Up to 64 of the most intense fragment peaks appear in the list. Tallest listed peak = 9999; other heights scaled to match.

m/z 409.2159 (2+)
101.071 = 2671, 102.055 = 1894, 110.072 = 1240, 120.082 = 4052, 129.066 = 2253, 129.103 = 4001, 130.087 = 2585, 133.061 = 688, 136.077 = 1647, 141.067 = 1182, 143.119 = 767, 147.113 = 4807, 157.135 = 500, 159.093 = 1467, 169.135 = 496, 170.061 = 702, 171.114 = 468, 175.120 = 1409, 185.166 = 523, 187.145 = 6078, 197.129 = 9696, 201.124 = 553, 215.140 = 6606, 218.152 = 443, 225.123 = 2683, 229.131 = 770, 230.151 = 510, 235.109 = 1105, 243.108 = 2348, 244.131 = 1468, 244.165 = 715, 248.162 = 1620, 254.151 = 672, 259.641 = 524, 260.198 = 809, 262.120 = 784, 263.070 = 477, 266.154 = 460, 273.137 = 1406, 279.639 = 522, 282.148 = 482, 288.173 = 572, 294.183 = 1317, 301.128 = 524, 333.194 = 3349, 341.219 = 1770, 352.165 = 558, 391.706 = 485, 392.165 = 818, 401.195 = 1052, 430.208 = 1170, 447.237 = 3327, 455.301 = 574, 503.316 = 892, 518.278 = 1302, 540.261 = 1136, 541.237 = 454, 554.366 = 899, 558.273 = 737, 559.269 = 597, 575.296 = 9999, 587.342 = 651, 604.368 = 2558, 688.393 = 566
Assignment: ELGANWK
How sure: 0.99
Modified residues: none; Molecular formula: C37H56N10O11; Monoisotopic mass: 816.4130 Da; Intensity explained: 44%; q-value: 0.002; From protein: Atypical kinase COQ8, mitochondrial (COQ8, P27697); Protein positions: 177-183; Protein's organism: Saccharomyces cerevisiae; Measured neutral mass: 816.417 Da; Order taken from the database: E1-L2
Fragment annotation: 102.055 [a1] | 129.103 [y1-H2O] | 130.087 [y1-NH3] | 147.113 [y1] | 159.093 [immonium W] | 215.140 [a2] | 225.123 [b2-H2O] | 243.108 [int(GAN)] | 259.641 [y4 2+] | 279.639 [y5-NH3 2+] | 282.148 [b3-H2O] | 333.194 [y2] | 430.208 [y3-NH3] | 447.237 [y3] | 518.278 [y4] | 558.273 [y5-NH3] | 575.296 [y5]

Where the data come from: The sample derives from Saccharomyces cerevisiae. Sample details: material: mitochondria; genotype: fmp40 deletion; method: Orbitrap Exploris 480, DDA positive mode. The proteins underwent trypsin digestion. The data were collected using HCD fragmentation.